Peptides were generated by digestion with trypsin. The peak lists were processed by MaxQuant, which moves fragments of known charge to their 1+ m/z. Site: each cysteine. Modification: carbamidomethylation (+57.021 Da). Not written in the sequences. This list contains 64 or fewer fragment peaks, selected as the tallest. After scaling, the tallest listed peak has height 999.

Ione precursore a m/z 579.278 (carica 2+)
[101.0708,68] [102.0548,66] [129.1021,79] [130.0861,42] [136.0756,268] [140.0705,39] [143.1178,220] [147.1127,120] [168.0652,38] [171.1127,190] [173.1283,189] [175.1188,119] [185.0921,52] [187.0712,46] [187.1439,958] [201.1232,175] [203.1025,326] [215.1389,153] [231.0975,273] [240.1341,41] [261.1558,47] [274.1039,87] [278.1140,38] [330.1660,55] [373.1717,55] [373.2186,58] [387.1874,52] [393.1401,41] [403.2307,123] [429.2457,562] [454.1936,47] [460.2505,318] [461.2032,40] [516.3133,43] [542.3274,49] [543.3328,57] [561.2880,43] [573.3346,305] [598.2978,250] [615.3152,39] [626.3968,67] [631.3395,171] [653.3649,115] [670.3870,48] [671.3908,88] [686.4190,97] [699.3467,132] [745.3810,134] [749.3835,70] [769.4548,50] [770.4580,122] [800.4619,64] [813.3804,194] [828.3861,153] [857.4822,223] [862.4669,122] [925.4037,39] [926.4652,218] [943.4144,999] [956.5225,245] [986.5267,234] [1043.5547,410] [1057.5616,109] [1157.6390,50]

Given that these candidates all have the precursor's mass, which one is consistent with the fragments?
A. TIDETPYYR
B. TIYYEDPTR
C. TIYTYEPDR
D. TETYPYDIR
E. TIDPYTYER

Pick A, TIDETPYYR.

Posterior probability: 99%
Ion assignments: 102.05 (immonium E), 136.08 (immonium Y), 175.12 (y1), 187.14 (a2), 215.14 (b2), 330.17 (b3), 598.30 (y4), 699.35 (y5), 828.39 (y6), 925.40 (y7-H2O), 943.41 (y7)